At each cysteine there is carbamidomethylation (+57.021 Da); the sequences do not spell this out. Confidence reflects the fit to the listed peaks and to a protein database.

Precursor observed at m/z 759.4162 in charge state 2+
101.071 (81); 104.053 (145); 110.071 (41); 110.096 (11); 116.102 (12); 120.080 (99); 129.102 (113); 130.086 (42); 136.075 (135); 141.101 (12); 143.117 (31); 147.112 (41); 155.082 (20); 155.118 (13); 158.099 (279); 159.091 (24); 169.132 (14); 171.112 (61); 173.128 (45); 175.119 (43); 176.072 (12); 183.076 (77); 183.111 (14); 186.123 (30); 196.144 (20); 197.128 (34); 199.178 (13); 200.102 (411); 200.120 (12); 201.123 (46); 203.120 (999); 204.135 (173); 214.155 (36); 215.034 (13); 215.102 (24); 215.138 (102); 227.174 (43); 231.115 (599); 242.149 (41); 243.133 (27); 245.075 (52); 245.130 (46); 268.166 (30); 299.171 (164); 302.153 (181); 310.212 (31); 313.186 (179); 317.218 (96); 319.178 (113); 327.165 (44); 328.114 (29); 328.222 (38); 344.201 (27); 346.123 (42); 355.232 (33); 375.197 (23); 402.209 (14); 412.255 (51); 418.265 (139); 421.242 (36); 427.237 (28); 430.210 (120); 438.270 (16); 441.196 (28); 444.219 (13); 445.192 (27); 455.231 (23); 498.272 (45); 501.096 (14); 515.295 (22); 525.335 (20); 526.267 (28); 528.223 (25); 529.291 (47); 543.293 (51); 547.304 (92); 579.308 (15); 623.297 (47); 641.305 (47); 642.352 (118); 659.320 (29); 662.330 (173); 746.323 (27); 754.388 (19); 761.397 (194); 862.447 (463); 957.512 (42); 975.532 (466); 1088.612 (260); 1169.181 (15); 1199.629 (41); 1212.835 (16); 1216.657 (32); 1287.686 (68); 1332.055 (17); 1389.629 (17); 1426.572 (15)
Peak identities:
- 203.120: a2
- 231.115: b2
- 975.532: y9
- 862.447: y8
- 200.102: AQ internal
- 1088.612: y10
- 761.397: y7
- 302.153: b3
- 313.186: AQL internal
- 204.135: y2
- 662.330: y6
- 299.171: VAQ internal
- 104.053: imm M
- 418.265: y4
- 430.210: b4
- 129.102: y1-H2O
- 215.138: LT internal
- 317.218: y3
- 547.304: y5
- 101.071: imm Q
- 171.112: VA internal
- 245.075: DE internal
- 543.293: b5
- 412.255: VAQL internal
- 529.291: y5-H2O
- 201.123: TV internal
- 173.128: TV-CO internal
- 227.174: LL internal
- 957.512: y9-H2O
- 130.086: y1-NH3
- 346.123: DET internal
- 147.112: y1
- 242.149: QL internal
- 1199.629: y11-NH3
- 328.222: LLT internal
- 214.155: QL-CO internal
- 197.128: LT-H2O internal
- 355.232: QLL internal
- 1216.657: y11
- 310.212: LLT-H2O internal
- 143.117: VA-CO internal
- 186.123: y2-H2O
- 328.114: DET-H2O internal
- 526.267: b5-NH3
- 445.192: TVDE internal
- 215.102: VD internal
- 183.111: TV-H2O internal
- 199.178: LL-CO internal
Proposed sequence: MVAQLLTVDETLGK, 0.99
Mods: none; Elemental formula: C66H116N16O22S; Calculated mass: 1516.8171 Da; Error: +0.5 ppm; Bond coverage: 12 of 13; Residues the ladder does not order: M1-V2

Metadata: The proteins underwent trypsin digestion. What were the spectra measured on? Q Exactive. Where isotope peaks gave a fragment's charge, it was converted to its singly charged m/z.